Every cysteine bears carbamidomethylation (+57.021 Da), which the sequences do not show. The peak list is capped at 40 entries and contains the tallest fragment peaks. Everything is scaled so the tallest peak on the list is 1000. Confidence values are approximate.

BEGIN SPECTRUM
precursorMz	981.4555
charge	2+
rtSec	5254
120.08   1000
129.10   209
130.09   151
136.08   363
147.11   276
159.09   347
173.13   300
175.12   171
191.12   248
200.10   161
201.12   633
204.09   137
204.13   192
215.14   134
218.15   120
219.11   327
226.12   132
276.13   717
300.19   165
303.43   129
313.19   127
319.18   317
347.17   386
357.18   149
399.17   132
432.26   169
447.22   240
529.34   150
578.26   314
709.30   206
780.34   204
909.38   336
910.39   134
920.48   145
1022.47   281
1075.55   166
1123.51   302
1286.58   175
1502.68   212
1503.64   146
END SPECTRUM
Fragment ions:
imm F: 120.08
y1-H2O: 129.10
y1-NH3: 130.09
imm Y: 136.08
y1: 147.11
a2: 191.12
int. AGA: 200.10
y2: 204.13
int. TI: 215.14
b2: 219.11
b3: 276.13
int. AGAL: 313.19
a4: 319.18
b4: 347.17
int. GALD: 357.18
y4: 447.22
y5: 578.26
y6: 709.30
y7: 780.34
y8: 909.38
y9: 1022.47
y10: 1123.51
y11: 1286.58
Proposed peptides:
* FAGALDTYTIEAMMQDGK (0.99)
PTMs: none
Theoretical neutral mass: 1960.8911 Da
Mass error: +2.7 ppm
Matched intensity: 67%
Cleavages seen: 13 of 17
Observed mass: 1960.896 Da

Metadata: Digestion enzyme: trypsin. Fragmentation: HCD.